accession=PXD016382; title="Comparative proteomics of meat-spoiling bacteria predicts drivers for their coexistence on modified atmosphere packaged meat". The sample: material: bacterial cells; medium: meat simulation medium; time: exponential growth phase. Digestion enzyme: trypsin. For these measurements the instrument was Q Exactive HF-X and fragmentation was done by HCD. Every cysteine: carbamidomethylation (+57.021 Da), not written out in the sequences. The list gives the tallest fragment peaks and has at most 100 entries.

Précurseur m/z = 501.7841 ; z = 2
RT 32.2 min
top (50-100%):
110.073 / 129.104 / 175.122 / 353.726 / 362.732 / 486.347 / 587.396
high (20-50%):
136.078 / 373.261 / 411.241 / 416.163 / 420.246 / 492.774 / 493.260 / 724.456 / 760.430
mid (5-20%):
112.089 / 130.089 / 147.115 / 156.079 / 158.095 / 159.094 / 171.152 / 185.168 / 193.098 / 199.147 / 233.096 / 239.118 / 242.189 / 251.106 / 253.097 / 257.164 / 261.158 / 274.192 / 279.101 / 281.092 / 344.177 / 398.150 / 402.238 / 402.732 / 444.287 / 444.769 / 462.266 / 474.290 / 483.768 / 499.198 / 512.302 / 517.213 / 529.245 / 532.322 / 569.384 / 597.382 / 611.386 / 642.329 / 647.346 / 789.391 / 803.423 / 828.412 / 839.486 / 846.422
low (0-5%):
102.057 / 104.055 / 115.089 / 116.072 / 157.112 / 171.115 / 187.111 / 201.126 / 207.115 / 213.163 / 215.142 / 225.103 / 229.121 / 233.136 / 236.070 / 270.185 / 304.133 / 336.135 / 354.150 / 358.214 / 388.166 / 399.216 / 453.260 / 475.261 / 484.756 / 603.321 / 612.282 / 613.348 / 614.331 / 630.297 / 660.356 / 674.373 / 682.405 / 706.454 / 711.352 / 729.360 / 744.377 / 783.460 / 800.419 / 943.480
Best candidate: YDHTIVVR
Probability correct: 90%
PTMs: none | Elemental formula: C45H71N13O13 | Calculated monoisotopic mass: 1001.5294 Da | Precursor mass error: +24.1 ppm | Intensity explained: 65% | Backbone bonds with an ion: 7 of 7 | Protein's organism: Brochothrix thermosphacta | Observed mass: 1001.554 Da | Specificity: one end was not made by the enzyme | Residues the ladder does not order: none
Assigned peaks:
110.073 → immonium H
112.089 → immonium R-NH3
136.078 → immonium Y
157.112 → y1-H2O+
158.095 → y1-NH3+
171.152 → VV-CO internal
175.122 → y1+
185.168 → IV-CO internal
199.147 → VV internal
213.163 → IV internal
215.142 → TI internal
225.103 → DH-CO internal
239.118 → HT internal
251.106 → a2+
253.097 → DH internal
257.164 → y2-NH3+
274.192 → y2+
279.101 → b2+
353.726 → y6-H2O++
362.732 → y6++
373.261 → y3+
388.166 → a3+
398.150 → b3-H2O+
411.241 → y7-H2O++
416.163 → b3+
420.246 → y7++
486.347 → y4+
492.774 → precursor-H2O++
499.198 → b4-H2O+
517.213 → b4+
569.384 → y5-H2O+
587.396 → y5+
612.282 → b5-H2O+
630.297 → b5+
711.352 → b6-H2O+
724.456 → y6+
729.360 → b6+
839.486 → y7+